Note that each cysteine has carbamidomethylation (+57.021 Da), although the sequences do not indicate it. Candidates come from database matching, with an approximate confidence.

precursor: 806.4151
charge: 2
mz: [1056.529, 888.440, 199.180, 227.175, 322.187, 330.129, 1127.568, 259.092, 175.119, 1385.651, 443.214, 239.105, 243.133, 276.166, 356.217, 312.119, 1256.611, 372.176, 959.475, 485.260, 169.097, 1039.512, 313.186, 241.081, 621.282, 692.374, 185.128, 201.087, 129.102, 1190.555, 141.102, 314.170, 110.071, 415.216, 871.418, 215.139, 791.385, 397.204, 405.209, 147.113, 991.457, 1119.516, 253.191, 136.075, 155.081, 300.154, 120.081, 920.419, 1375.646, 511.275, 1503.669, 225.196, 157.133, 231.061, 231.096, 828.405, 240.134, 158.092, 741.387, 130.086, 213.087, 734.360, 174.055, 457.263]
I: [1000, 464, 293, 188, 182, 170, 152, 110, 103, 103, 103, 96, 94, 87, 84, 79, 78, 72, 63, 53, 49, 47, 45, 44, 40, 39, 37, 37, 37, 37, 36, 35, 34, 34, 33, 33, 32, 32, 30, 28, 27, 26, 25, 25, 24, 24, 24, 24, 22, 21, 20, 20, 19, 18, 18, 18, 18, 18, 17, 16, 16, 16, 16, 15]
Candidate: IIEEAPAPGLSEETR
Estimated confidence: low
Could also be: IIEEAPAPGISEETR - low
Precursor neutral mass: 1610.816 Da
Peak annotations (top candidate): 175.119 is y_1, 276.166 is y_2, 405.209 is y_3, 621.282 is y_5, 734.360 is y_6, 791.385 is y_7, 888.440 is y_8, 959.475 is y_9, 1056.529 is y_10, 1127.568 is y_11, 1256.611 is y_12, 1385.651 is y_13, 227.175 is b_2, 356.217 is b_3, 485.260 is b_4, 158.092 is y_1-NH3, 871.418 is y_8-NH3, 1039.512 is y_10-NH3, 199.180 is a_2, 457.263 is a_4, 141.102 is int. AP-CO, 155.081 is int. PG, 169.097 is int. AP, 201.087 is int. EA, 213.087 is int. ET-H2O, 215.139 is int. IE-CO, 231.096 is int. ET, 240.134 is int. APA, 241.081 is int. EE-H2O, 243.133 is int. IE, 259.092 is int. EE, 312.119 is int. EEA-H2O, 330.129 is int. EEA, 372.176 is int. IEE, 443.214 is int. IEEA

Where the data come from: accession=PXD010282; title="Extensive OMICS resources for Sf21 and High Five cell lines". The study covers Spodoptera frugiperda and Trichoplusia ni. Sample conditions: strain: Sf21; material: cells; extract: tryptic peptides, high pH reversed-phase prefractionated; method: MaxQuant Andromeda peak list, HCD FTMS. For digestion, trypsin was used. Processing: isotope clusters collapsed and converted to charge 1; other peaks left as measured.